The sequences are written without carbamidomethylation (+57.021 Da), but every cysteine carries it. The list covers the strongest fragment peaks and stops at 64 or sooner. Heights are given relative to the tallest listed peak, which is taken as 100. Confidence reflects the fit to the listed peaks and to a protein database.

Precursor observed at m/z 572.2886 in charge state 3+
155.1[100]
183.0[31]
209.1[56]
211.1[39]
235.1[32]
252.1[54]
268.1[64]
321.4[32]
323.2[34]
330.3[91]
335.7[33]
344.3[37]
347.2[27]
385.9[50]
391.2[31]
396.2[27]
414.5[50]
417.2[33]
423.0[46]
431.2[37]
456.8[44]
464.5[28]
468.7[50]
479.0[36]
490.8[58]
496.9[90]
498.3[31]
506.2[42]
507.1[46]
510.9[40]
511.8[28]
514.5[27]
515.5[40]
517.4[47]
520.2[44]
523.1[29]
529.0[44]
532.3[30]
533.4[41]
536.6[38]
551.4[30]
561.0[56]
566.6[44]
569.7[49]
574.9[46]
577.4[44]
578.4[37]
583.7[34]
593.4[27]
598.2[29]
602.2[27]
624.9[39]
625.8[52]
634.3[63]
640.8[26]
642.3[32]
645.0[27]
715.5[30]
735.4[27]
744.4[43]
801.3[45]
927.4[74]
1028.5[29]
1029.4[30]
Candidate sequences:
  INHANHTGSNHTYLK[+8.0142] [near certain]
Modifications: a heavy SILAC label on K15; Precursor error: +0.8 ppm; Backbone bonds with an ion: 9 of 14; Source protein: Inner nuclear membrane protein Man1 (LEMD3, Q9Y2U8); Precursor neutral mass: 1713.844 Da; Stretches of unproven order: H3-A4, N5-H6, G8-H11
Matched peaks: y(1) 155.1 | y(2) 268.1 | b(6) 2+ 344.3 | b(3)-H2O 347.2 | y(3) 431.2 | y(8) 2+ 464.5 | y(4) 532.3 | parent-H2O 3+ 566.6 | y(11) 2+ 640.8 | y(13)-H2O 2+ 735.4 | y(13) 2+ 744.4 | y(14) 2+ 801.3 | y(8) 927.4 | y(9) 1028.5

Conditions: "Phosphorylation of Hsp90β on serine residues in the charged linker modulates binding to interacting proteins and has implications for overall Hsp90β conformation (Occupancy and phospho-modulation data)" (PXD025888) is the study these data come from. The sample originates from Homo sapiens. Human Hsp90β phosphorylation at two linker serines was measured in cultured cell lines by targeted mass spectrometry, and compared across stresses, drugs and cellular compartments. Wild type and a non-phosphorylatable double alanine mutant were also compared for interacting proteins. Instrument | Orbitrap Fusion. MS2 resolution: low (0.5 m/z tolerance).